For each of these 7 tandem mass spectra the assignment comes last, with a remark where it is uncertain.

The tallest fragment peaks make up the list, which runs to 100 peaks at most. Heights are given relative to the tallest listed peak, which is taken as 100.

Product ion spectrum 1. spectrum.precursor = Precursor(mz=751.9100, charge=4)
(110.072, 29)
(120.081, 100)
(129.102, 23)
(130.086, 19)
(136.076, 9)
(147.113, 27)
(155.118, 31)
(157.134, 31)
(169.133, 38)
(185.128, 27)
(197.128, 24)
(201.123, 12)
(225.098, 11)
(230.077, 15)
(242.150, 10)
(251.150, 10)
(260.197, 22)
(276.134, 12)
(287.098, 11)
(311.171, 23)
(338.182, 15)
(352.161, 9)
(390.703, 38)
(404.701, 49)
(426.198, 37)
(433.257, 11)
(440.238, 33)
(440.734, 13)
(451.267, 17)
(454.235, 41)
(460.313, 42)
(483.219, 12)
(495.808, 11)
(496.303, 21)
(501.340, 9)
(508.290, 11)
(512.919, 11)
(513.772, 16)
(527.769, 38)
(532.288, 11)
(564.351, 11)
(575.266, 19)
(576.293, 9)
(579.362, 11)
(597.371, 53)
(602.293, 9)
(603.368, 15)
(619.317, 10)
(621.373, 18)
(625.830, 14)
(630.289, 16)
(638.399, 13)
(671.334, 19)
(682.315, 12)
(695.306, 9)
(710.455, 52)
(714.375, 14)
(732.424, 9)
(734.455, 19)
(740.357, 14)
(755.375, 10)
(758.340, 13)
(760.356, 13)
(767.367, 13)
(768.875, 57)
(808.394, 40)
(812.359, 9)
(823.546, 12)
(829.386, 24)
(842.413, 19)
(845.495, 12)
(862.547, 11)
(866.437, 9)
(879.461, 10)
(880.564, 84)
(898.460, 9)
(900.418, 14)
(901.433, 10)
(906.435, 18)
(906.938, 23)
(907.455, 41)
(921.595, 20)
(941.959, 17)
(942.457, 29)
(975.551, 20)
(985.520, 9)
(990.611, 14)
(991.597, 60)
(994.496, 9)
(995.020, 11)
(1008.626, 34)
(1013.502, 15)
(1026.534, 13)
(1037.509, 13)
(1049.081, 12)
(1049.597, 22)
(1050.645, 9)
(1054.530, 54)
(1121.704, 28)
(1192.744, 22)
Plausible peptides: {"(+42.01)-IADSKDHVFPVNDGFQALQGIIHSILK": "probable"}
Precursor mass error: +9.7 ppm | Organism: Homo sapiens | Observed mass: 3003.611 Da
Fragment matches:
110.07,imm. H
120.08,imm. F
129.10,y1-H2O
130.09,y1-NH3
147.11,y1
260.20,y2
287.10,internal NDG
311.17,internal PVN
338.18,internal IHS
352.16,internal DHV
426.20,internal PVND
451.27,internal IIHS
460.31,y4
483.22,internal PVNDG
495.81,y9-H2O++
496.30,y9-NH3++
579.36,y5-H2O
597.37,y5
630.29,internal PVNDGF
710.46,y6
760.36,b14-H2O++
823.55,y7
862.55,y8-H2O
880.56,y8
906.94,b16++
942.46,b17++
975.55,y18++
990.61,y9-H2O
991.60,y9-NH3
1008.63,y9
1037.51,b9-H2O
1049.08,y19++
1121.70,y10
1192.74,y11

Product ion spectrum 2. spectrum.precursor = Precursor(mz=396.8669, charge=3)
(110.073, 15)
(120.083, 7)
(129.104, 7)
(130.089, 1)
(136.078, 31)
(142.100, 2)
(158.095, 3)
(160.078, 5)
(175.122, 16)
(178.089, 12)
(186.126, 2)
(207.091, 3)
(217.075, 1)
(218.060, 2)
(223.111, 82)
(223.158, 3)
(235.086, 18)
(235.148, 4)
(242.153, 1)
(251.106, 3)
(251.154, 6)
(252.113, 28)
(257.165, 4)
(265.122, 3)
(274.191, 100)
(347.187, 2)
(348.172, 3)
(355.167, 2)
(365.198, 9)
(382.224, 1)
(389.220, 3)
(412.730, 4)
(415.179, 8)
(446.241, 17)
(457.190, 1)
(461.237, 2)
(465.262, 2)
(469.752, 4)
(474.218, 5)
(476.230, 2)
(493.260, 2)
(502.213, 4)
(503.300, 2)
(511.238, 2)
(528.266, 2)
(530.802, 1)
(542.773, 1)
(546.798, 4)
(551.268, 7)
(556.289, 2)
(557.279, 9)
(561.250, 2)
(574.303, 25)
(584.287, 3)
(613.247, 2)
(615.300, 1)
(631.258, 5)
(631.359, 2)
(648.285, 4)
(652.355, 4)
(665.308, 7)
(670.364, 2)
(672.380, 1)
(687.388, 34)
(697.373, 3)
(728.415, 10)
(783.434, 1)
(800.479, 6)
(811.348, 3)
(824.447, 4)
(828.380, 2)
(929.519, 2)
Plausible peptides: {"SYNHLQGDVR": "secure"}
Precursor mass error: +8.8 ppm | Organism: Homo sapiens | Observed mass: 1187.579 Da
Fragment matches:
110.07,imm. H
136.08,imm. Y
158.10,y1-NH3
175.12,y1
223.11,a2
223.16,internal HL-CO
242.15,internal LQ
251.11,b2
251.15,internal HL
252.11,internal NH
257.17,y2-NH3
274.19,y2
365.20,internal NHL
389.22,y3
412.73,y7++
415.18,internal YNH
446.24,y4
461.24,y8-NH3++
469.75,y8++
474.22,a4
493.26,internal NHLQ
502.21,b4
528.27,internal YNHL
542.77,y9-NH3++
556.29,y5-H2O
557.28,y5-NH3
574.30,y5
615.30,b5
670.36,y6-NH3
687.39,y6
824.45,y7

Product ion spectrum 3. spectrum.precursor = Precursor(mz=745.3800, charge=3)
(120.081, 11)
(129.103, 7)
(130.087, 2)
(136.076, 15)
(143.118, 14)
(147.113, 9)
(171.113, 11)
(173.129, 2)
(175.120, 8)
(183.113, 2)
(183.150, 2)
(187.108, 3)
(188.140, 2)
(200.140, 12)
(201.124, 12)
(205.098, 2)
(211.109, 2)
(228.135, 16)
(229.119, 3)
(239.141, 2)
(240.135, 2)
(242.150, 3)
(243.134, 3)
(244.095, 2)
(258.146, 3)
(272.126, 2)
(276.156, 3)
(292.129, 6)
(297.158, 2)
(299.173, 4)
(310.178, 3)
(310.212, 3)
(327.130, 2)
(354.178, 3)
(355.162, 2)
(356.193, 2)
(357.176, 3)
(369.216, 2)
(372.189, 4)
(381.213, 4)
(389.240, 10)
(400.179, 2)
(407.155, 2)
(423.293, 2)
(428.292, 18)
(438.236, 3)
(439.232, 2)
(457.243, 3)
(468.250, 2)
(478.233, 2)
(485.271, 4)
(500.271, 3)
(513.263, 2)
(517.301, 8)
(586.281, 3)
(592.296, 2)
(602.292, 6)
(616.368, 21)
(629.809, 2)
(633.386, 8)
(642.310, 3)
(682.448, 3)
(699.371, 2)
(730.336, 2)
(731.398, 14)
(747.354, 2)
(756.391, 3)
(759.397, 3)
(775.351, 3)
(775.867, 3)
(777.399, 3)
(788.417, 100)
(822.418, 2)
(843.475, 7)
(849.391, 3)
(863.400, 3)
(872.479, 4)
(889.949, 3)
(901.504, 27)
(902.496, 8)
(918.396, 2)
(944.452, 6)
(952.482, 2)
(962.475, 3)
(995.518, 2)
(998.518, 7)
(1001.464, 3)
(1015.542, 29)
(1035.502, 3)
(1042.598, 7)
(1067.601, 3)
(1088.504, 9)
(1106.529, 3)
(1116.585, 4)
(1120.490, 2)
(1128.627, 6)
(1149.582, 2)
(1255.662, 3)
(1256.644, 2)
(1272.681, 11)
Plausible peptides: {"GLQGTYQDVGSLNIGDVQLEK": "secure"}
Precursor mass error: -2.0 ppm | Organism: Homo sapiens | Observed mass: 2233.118 Da
Fragment matches:
129.10,y1-H2O
130.09,y1-NH3
136.08,imm. Y
143.12,a2
147.11,y1
171.11,b2
173.13,internal SL-CO
183.11,internal SL-H2O
200.14,internal LN-CO
201.12,internal SL
228.14,internal LN
242.15,internal LQ
243.13,internal LE
244.10,internal QD
258.15,y2-H2O
272.13,internal DVG
276.16,y2
292.13,internal YQ
299.17,b3
356.19,b4
372.19,internal GSLN
389.24,y3
407.16,internal YQD
439.23,b5-H2O
457.24,b5
500.27,y4-NH3
517.30,y4
602.29,b6-H2O
616.37,y5
731.40,y6
788.42,y7
863.40,b8
901.50,y8
944.45,b9-H2O
998.52,y9-NH3
1001.46,b10-H2O
1015.54,y9
1088.50,b11-H2O
1106.53,b11
1128.63,y10
1255.66,y12-NH3
1272.68,y12

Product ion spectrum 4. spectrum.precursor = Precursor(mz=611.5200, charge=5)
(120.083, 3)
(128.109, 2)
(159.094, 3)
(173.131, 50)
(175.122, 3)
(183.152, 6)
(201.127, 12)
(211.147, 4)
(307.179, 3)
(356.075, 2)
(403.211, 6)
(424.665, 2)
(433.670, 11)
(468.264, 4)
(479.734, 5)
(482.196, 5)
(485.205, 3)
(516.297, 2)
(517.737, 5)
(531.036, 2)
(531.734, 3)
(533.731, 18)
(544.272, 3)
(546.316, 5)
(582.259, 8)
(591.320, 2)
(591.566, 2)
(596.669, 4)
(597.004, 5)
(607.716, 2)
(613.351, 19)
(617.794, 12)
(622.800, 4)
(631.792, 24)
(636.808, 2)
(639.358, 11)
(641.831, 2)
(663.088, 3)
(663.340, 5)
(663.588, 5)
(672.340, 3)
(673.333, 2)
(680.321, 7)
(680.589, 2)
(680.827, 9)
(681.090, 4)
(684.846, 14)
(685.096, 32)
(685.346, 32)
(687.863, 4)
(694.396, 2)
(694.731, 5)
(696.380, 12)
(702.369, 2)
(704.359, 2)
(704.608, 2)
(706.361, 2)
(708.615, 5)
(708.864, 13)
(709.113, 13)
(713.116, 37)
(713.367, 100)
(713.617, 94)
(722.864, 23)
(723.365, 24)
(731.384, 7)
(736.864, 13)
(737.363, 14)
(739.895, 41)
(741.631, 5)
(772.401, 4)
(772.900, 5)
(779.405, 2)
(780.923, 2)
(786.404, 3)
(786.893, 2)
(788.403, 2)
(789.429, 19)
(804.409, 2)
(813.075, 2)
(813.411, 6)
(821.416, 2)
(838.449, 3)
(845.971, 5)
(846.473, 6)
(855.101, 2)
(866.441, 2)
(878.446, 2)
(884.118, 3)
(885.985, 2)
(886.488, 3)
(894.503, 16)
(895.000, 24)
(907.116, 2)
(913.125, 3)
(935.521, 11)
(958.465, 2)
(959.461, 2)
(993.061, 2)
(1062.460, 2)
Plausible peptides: {"(+42.01)-SLLSSAENEPPVPLVSNWRPPQPINNR": "probable"}
Precursor mass error: -3.1 ppm | Organism: Homo sapiens | Observed mass: 3052.564 Da
Fragment matches:
159.09,imm. W
175.12,y1
307.18,y5++
403.21,y3
468.26,y8++
516.30,y4
546.32,y9++
596.67,y15+++
597.00,y15+++ isotope
613.35,y5
639.36,y10++
687.86,y11-NH3++
694.40,y18+++
694.73,y18+++ isotope
696.38,y11++
731.38,y12-NH3++
739.90,y12++
780.92,y13-NH3++
789.43,y13++
845.97,y14++
846.47,y14++ isotope
885.99,y15-NH3++
886.49,y15-NH3++ isotope
894.50,y15++
895.00,y15++ isotope
935.52,y8

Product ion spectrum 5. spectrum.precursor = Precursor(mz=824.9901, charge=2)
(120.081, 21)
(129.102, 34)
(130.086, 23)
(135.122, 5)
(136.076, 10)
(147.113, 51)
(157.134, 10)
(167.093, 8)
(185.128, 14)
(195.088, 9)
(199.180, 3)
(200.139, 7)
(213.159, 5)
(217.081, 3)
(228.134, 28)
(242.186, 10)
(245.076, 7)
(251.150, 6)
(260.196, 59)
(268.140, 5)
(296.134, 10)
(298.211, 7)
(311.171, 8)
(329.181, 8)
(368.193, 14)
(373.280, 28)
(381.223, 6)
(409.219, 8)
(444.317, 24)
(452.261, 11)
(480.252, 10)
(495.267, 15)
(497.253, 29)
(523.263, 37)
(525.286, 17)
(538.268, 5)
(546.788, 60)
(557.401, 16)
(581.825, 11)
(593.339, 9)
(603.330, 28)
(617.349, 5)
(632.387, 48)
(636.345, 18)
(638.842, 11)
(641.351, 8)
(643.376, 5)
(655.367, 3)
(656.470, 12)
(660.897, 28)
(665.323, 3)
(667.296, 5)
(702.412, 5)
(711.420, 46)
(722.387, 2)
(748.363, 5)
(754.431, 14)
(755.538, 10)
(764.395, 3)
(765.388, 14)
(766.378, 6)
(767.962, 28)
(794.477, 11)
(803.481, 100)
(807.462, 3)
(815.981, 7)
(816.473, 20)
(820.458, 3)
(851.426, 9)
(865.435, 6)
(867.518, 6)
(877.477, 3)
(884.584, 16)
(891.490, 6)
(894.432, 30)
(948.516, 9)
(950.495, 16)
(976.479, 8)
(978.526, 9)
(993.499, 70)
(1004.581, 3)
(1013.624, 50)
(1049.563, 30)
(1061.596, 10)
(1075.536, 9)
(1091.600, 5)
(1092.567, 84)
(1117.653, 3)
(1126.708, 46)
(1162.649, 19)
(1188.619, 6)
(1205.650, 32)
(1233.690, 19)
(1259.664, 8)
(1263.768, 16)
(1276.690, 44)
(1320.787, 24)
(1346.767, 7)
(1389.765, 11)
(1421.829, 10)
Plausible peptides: {"(+43.01)-ALTGHLEEVVLALLK": "secure"}
Precursor mass error: +5.9 ppm | Organism: Homo sapiens | Observed mass: 1647.966 Da
Fragment matches:
129.10,y1-H2O
130.09,y1-NH3
147.11,y1
157.13,internal LA-CO
167.09,internal GH-CO
185.13,internal LA
195.09,internal GH
200.14,a2
213.16,internal VL
228.13,b2
242.19,y2-H2O
251.15,internal HL
260.20,y2
296.13,internal TGH
298.21,internal LAL
311.17,b3-H2O
329.18,b3
368.19,b4-H2O
373.28,y3
409.22,internal LTGH
444.32,y4
495.27,a5
497.25,b9++
523.26,b5
546.79,b10++
557.40,y5
603.33,b11++
632.39,y11++
636.35,b6
638.84,b12++
656.47,y6
660.90,y12++
702.41,y13-H2O++
711.42,y13++
755.54,y7
765.39,b7
767.96,y14++
815.98,prec-H2O++
816.47,prec-NH3++
884.58,y8
894.43,b8
993.50,b9
1013.62,y9
1092.57,b10
1126.71,y10
1205.65,b11
1263.77,y11
1276.69,b12
1320.79,y12
1389.77,b13
1421.83,y13

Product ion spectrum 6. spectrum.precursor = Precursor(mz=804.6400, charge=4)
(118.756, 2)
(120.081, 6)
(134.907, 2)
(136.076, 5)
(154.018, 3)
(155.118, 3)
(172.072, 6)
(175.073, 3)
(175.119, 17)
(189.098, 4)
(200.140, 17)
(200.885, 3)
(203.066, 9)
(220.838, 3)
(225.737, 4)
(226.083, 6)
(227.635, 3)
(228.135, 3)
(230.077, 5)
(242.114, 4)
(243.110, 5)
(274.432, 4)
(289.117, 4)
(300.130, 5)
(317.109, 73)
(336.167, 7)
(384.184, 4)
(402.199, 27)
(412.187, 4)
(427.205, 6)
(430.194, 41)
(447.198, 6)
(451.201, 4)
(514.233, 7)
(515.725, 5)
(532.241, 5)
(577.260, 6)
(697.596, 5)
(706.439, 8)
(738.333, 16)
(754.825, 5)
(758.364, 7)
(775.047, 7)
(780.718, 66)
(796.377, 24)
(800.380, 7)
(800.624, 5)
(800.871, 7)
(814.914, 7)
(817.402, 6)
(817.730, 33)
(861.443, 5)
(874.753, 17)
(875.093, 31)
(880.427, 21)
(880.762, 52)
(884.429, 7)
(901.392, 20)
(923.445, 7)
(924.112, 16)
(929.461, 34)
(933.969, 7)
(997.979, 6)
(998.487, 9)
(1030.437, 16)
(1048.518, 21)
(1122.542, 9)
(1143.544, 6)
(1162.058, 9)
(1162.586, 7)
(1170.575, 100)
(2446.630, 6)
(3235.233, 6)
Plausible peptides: {"SDNLFGNQPFTQTHLSLTAIEYSHSHDR": "secure"}
Precursor mass error: +7.5 ppm | Organism: Homo sapiens | Observed mass: 3214.531 Da
Fragment matches:
120.08,imm. F
136.08,imm. Y
172.07,internal GN
175.07,a2
175.12,y1
200.14,internal NL-CO
203.07,b2
228.14,internal NL
230.08,internal DN
243.11,internal NQ
289.12,a3
300.13,internal GNQ
317.11,b3
402.20,a4
412.19,b4-H2O
427.21,y3
430.19,b4
447.20,internal FGNQ
451.20,y7++
514.23,y4
515.73,y8++
577.26,b5
738.33,y6
758.36,y13++
780.72,y20+++
800.38,prec-NH3++++
814.91,y14++
880.43,y23+++
880.76,y23+++ isotope
901.39,y7
929.46,y24+++
933.97,y16++
997.98,y17++
998.49,y17++ isotope
1030.44,y8
1048.52,y18++
1162.06,y20-NH3++
1170.58,y20++

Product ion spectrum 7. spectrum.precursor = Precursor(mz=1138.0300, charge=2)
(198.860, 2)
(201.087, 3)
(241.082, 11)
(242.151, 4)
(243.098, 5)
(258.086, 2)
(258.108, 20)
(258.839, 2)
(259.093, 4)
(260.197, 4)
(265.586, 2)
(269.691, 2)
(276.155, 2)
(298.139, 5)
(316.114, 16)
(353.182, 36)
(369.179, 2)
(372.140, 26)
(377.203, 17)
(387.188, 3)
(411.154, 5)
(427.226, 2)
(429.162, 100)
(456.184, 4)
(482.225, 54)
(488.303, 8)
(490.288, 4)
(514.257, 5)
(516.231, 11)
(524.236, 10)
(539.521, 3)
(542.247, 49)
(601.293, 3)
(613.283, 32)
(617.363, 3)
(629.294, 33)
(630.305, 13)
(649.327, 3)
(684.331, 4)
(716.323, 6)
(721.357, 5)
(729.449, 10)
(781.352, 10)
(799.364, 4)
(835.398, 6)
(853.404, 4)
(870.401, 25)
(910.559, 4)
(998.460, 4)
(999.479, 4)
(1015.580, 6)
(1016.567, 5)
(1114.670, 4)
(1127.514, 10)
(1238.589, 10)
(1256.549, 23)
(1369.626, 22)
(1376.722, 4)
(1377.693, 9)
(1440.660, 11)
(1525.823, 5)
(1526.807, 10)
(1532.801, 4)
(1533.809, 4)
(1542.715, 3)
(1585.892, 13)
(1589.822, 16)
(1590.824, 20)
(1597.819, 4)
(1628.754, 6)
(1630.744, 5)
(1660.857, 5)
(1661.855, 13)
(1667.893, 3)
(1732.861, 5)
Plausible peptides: {"QLQEFSTAIEEYNC(+57.02)ALTEK selected as M+1": "favoured", "Q(+0.98)LQEFSTAIEEYNC(+57.02)ALTEK": "outside chance"}
The 1 Da shift has two readings: isotope or deamidation.
Organism: Homo sapiens | Observed mass: 2274.045 Da (M+1 peak)
Fragment matches, taking the likeliest candidate:
242.15,b2
276.16,y2
353.18,b3-NH3
377.20,y3
482.23,b4-NH3
490.29,y4
629.29,b5-NH3
716.32,b6-NH3
721.36,y6
835.40,y7
998.46,y8
1127.51,y9
1256.55,y10
1369.63,y11
1440.66,y12
1628.75,y14

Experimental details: Source organism: Homo sapiens. Proteins were cut into peptides with trypsin. Tandem mass spectra were obtained by HCD.